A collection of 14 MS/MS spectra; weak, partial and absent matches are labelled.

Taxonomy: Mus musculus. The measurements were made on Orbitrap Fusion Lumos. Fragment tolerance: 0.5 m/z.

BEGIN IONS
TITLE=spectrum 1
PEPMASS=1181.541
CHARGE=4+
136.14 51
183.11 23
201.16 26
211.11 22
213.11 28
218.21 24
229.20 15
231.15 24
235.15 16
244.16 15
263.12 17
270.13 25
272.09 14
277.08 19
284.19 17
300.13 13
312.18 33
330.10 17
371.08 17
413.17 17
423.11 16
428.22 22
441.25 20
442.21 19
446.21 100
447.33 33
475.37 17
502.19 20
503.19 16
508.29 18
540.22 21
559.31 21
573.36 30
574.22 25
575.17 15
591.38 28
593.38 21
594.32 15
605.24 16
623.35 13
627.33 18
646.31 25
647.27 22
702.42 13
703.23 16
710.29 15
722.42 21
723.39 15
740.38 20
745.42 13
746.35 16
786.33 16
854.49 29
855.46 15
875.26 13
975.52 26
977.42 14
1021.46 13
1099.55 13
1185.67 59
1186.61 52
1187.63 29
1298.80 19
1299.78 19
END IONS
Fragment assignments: no ion series assigned
Candidate: none found

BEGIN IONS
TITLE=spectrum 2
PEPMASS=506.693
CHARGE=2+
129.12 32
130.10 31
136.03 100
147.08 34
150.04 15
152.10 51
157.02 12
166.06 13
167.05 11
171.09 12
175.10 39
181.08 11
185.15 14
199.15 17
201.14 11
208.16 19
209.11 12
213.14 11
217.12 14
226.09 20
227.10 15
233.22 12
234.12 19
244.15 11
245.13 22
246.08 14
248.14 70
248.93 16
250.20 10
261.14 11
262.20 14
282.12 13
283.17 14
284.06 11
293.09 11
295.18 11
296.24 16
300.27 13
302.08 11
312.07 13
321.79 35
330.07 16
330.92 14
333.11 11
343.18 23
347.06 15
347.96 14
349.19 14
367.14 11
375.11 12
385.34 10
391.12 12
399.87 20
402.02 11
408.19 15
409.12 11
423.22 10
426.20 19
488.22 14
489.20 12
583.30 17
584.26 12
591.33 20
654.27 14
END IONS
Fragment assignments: no ion series assigned
Candidate: unidentified

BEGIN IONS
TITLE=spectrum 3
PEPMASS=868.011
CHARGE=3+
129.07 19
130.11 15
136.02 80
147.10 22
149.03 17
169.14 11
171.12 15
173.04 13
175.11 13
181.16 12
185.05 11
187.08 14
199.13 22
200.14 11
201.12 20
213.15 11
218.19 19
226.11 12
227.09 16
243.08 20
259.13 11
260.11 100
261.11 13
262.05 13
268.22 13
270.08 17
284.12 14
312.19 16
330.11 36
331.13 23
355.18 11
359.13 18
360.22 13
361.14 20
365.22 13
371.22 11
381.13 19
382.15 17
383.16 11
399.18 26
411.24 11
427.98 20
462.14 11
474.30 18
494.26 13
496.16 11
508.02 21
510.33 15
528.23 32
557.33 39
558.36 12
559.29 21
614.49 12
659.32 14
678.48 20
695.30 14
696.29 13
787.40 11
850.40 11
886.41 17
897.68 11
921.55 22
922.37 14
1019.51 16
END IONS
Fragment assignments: no ion series assigned
Candidate: none found

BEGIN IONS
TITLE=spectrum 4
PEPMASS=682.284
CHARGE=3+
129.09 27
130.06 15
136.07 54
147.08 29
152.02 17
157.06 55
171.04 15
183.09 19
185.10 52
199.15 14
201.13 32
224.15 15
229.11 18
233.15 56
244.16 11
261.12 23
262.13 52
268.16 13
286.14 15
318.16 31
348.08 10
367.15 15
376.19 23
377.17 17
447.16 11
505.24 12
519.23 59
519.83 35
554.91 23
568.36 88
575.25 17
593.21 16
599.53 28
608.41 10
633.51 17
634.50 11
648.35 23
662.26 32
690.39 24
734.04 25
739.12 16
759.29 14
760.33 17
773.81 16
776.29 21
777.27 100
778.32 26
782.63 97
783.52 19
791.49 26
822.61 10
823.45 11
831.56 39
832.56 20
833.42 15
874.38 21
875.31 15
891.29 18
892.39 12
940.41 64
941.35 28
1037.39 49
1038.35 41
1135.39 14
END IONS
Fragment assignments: y(1) (147.08) | y(3) (261.12) | y(4) (318.16) | y(5) (447.16) | y(5)²⁺ (224.15) | y(6) (575.25) | y(7) (690.39) | y(8) (777.27) | y(9) (891.29) | y(12)²⁺ (608.41) | b(2) (185.10) | b(3) (286.14) | y(1)-H2O (129.09) | y(3)-NH3 (244.16) | y(8)-H2O (759.29) | y(8)-NH3 (760.33) | y(9)-NH3 (874.38) | b(3)-H2O (268.16) | a(2) (157.06) | y(15)³⁺ or y(16)-H3PO4³⁺ (554.91) | y(16)-H3PO4²⁺ or y(15)²⁺ (831.56) | y(8) iso1 (778.32) | y(9) iso1 (892.39)
Candidate: SPTPS[+79.9663]LS[+79.9663]PARNSDQEGGGK (prob. 45%); or SPTPSLS[+79.9663]PARNS[+79.9663]DQEGGGK (prob. 30%); or SPT[+79.9663]PSLS[+79.9663]PARNSDQEGGGK (prob. 10%)

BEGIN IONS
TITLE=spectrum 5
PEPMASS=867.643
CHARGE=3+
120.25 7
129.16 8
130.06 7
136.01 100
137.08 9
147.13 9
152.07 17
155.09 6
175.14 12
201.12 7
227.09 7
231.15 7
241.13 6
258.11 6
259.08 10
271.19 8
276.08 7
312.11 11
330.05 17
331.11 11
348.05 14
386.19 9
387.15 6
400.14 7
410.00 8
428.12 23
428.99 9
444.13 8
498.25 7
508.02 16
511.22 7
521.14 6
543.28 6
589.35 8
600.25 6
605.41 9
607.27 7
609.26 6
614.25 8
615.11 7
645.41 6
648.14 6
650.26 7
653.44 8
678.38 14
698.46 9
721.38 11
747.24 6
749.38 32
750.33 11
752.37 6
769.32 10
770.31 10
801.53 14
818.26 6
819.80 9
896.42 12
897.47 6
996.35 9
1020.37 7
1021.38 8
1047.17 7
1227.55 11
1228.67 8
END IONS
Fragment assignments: no ion series assigned
Candidate: unidentified

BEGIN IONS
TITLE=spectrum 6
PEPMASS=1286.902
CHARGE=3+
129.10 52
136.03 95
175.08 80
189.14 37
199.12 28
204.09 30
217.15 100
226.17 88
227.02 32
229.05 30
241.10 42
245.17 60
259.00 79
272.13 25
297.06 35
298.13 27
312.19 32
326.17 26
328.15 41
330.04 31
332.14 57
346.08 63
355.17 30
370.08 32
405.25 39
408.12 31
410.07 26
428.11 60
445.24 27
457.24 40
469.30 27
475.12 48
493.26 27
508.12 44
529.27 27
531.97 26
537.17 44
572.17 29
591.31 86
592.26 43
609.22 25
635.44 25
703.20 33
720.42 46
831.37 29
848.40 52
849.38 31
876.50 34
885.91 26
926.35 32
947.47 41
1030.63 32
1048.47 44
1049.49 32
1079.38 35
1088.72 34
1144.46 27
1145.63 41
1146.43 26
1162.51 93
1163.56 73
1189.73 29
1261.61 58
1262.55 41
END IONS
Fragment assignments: no ion series assigned
Candidate: none found

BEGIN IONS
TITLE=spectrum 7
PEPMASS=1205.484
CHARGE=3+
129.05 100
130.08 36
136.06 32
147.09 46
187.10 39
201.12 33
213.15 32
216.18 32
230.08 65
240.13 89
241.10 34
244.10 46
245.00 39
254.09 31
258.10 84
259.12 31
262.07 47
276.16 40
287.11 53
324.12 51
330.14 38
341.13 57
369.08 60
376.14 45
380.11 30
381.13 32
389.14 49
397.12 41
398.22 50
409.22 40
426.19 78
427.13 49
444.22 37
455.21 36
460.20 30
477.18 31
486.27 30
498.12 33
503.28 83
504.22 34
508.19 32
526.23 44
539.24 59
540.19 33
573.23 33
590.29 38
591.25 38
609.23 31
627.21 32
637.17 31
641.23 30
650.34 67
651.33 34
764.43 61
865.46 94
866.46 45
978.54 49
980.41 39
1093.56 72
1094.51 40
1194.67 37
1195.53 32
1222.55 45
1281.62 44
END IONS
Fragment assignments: y(1) (147.09) | y(2) (276.16) | y(3) (389.14) | y(4) (503.28) | y(5) (650.34) | y(6) (764.43) | y(7) (865.46) | y(8) (978.54) | y(9) (1093.56) | y(10) (1194.67) | y(11) (1281.62) | b(2) (258.10) | y(4)-NH3 (486.27) | b(2)-H2O (240.13) | b(3)-H3PO4 (341.13) | b(5)-H3PO4 (526.23) | b(9)-H3PO4 (980.41) | b(11)-H3PO4 (1222.55) | a(2) (230.08) | y(4) iso1 (504.22) | y(5) iso1 (651.33) | y(7) iso1 (866.46) | y(9) iso1 (1094.51) | y(10) iso1 (1195.53)
Candidate: EQT[+79.9663]GQMADHLEGLS[+79.9663]SDDEETSTDITNFNLEK (prob. 30%); or EQTGQMADHLEGLS[+79.9663]S[+79.9663]DDEETSTDITNFNLEK (prob. 30%); or EQT[+79.9663]GQMADHLEGLSS[+79.9663]DDEETSTDITNFNLEK (prob. 25%); or none of these (prob. 15%)

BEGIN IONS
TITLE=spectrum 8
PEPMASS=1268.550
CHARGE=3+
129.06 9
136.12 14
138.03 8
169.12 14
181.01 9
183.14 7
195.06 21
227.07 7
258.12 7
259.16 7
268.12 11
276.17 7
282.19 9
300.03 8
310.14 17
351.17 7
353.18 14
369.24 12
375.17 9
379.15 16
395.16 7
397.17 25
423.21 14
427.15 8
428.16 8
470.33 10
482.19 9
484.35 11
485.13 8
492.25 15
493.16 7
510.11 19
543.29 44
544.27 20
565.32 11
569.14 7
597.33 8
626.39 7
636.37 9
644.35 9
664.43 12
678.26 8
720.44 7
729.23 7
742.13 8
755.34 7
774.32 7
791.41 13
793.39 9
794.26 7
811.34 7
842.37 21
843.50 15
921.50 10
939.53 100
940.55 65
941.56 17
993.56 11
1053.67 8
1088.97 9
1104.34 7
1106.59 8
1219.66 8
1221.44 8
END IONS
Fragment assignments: no ion series assigned
Candidate: no peptide assigned

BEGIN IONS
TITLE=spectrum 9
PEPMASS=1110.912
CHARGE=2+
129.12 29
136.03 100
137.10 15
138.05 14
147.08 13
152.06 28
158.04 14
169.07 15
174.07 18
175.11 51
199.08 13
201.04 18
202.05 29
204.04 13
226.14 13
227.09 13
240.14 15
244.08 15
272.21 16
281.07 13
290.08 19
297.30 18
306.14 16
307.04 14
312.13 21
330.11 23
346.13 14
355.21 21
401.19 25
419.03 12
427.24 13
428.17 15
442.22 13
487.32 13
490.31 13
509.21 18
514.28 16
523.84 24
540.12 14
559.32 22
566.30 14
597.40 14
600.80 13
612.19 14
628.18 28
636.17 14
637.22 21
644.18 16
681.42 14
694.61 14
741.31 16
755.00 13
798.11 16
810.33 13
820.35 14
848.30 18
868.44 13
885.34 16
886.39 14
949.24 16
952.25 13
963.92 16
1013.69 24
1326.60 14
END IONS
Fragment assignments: no ion series assigned
Candidate: no reliable match

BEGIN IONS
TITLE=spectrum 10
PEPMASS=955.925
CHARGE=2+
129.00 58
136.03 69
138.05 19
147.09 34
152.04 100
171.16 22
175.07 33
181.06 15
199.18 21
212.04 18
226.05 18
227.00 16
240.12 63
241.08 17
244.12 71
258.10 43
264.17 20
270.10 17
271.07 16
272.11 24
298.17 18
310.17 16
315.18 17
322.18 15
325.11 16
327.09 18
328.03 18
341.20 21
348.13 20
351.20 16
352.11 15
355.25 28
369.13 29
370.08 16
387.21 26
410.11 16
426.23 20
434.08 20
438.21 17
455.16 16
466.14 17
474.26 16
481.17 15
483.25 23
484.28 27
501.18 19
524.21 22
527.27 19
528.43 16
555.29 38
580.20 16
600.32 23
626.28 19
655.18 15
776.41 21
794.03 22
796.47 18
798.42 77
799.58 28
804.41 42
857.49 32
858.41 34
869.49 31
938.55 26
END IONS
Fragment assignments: y(1) (147.09) | y(2) (244.12) | y(4) (501.18) | y(5) (600.32) | y(7) (798.42) | y(8) (869.49) | b(2) (258.10) | b(3) (387.21) | b(4) (474.26) | y(1)-H2O (129.00) | b(2)-H2O (240.12) | b(3)-H2O (369.13) | y(7) iso1 (799.58)
Candidate: EQESSSGGS[+79.9663]LAPTVQEPK (prob. 35%); or EQESSS[+79.9663]GGSLAPTVQEPK (prob. 35%); or EQESS[+79.9663]SGGSLAPTVQEPK (prob. 25%)

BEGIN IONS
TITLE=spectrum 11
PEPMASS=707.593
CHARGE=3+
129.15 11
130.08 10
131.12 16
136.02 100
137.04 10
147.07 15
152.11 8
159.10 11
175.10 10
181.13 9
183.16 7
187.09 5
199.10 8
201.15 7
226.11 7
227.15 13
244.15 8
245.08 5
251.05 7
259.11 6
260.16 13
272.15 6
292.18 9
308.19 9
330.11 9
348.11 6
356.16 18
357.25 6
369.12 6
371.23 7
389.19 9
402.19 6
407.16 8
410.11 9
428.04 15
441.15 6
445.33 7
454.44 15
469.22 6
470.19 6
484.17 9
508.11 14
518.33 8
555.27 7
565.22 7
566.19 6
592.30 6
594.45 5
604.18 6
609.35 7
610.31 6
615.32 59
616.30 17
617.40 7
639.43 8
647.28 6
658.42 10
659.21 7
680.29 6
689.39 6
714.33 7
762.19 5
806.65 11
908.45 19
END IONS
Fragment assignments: y(1) (147.07) | y(2) (260.16) | y(3) (389.19) | y(4) (518.33) | y(5) (615.32) | y(5)²⁺ (308.19) | y(6) (714.33) | b(2) (159.10) | b(5) (565.22) | y(1)-H2O (129.15) | y(3)-H2O (371.23) | Y immonium (136.02) | y(5) iso1 (616.30)
Candidate: SAYQDYDS[+79.9663]DS[+79.9663]DVPEELK (prob. 70%); or SAY[+79.9663]QDYDSDS[+79.9663]DVPEELK (prob. 5%); or SAYQDY[+79.9663]DSDS[+79.9663]DVPEELK (prob. 5%); or SAYQDY[+79.9663]DS[+79.9663]DSDVPEELK (prob. 5%); or none of these (prob. 15%)

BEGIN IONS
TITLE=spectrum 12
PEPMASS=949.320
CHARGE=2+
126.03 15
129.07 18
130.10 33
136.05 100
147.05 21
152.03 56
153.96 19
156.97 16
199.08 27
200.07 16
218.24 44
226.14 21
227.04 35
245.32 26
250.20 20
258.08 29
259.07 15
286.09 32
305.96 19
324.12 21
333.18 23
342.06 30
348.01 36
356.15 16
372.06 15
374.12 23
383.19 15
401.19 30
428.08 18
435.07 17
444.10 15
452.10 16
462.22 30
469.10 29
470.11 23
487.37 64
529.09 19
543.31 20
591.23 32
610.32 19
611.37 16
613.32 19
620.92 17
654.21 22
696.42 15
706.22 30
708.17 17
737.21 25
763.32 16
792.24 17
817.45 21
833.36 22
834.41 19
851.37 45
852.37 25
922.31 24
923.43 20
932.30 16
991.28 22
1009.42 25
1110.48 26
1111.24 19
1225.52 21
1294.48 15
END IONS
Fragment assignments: y(1) (147.05) | y(2) (218.24) | y(3) (333.18) | y(4) (462.22) | y(5) (591.23) | y(6) (706.22) | y(8) (922.31) | y(9) (1009.42) | y(10) (1110.48) | y(11) (1225.52) | y(11)²⁺ (613.32) | y(1)-H2O (129.07) | y(1)-NH3 (130.10) | y(12)-H2O (1294.48) | b(2)-H3PO4 (156.97) | b(3)-H3PO4 (286.09) | b(4)-H3PO4 (401.19) | a(2) (227.04) | a(3) (356.15)
Candidate: SS[+79.9663]EDSSDTSSEDEEDAK (prob. 55%); or S[+79.9663]SEDSSDTSSEDEEDAK (prob. 25%); or SSEDS[+79.9663]SDTSSEDEEDAK (prob. 10%); or SSEDSS[+79.9663]DTSSEDEEDAK (prob. 10%)

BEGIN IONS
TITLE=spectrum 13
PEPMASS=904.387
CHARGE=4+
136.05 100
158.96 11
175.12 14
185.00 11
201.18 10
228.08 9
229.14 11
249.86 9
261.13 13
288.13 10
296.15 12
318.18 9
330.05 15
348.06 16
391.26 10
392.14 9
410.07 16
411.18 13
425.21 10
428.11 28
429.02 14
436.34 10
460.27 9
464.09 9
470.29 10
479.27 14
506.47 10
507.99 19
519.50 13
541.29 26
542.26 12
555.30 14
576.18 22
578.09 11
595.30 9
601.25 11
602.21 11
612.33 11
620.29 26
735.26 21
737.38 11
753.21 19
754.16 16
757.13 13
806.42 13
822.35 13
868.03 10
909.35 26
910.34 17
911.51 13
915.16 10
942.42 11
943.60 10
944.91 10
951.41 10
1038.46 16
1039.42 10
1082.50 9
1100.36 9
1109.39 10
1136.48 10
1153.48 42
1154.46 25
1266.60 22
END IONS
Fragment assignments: y(1) (175.12) | y(3) (391.26) | y(5) (620.29) | y(6) (735.26) | y(7) (822.35) | y(8) (909.35) | y(9) (1038.46) | y(10) (1153.48) | y(11) (1266.60) | b(2) (229.14) | b(3) (410.07) | b(5)-H3PO4 (576.18) | b(6)-H2O (753.21) | b(9)-H3PO4 (942.42) | b(10)-H2O (1109.39) | b(11)-H3PO4 (1100.36) | a(2) (201.18) | Y immonium (136.05) | y(8) iso1 (910.34) | y(9) iso1 (1039.42) | y(10) iso1 (1154.46)
Candidate: VET[+79.9663]PS[+79.9663]PPTASALDYPSENLAFIDESSDTQSER with an M+1 precursor (prob. 80%); or none of these (prob. 20%)

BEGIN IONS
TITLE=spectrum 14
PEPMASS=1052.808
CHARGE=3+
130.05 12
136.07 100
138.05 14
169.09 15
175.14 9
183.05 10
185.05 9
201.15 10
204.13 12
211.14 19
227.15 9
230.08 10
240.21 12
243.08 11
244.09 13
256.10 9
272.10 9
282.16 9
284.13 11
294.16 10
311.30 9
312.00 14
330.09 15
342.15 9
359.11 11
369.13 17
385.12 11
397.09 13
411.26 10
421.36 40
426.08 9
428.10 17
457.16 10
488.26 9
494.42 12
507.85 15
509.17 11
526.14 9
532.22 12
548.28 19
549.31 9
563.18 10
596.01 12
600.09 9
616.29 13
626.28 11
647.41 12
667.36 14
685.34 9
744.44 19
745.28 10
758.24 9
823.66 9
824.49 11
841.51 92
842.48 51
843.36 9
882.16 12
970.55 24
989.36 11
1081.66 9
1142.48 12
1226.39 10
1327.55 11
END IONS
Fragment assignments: no ion series assigned
Candidate: no confident match